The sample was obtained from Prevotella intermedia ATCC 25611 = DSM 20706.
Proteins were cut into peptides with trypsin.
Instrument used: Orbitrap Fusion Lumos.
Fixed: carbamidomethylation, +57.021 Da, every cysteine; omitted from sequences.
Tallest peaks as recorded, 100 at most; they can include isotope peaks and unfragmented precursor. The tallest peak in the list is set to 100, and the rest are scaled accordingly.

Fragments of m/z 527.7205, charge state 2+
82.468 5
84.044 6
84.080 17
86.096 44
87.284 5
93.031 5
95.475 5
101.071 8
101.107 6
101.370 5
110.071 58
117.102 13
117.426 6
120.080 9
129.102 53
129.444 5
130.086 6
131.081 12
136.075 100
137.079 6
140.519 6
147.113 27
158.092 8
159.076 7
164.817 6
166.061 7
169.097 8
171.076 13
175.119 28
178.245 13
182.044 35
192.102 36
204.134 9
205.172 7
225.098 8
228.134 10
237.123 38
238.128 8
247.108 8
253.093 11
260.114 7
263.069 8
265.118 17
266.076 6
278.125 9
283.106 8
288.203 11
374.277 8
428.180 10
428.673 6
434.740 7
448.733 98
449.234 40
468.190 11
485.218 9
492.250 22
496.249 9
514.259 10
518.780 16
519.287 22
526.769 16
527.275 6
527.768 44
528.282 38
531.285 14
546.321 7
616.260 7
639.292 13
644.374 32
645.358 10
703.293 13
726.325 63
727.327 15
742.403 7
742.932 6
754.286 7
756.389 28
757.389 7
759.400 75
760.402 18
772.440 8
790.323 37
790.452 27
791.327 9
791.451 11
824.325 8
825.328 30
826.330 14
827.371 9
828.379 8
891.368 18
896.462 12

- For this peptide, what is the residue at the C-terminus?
  R = arginine.

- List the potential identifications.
  1) YTSSMYM[Oxidation]R [95%]

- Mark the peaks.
  136.08 (imm. Y), 726.33 (y6-CH4SO), 237.12 (a2), 790.32 (y6), 175.12 (y1), 891.37 (y7), 265.12 (b2), 727.33 (y6-CH4SO+i), 639.29 (y5-CH4SO), 703.29 (y5), 468.19 (y3-NH3), 791.33 (y6+i), 485.22 (y3), 827.37 (y7-CH4SO), 247.11 (b2-H2O), 158.09 (y1-NH3), 238.13 (a2+i), 828.38 (y7-CH4SO+i), 616.26 (y4), 137.08 (imm. Y+i)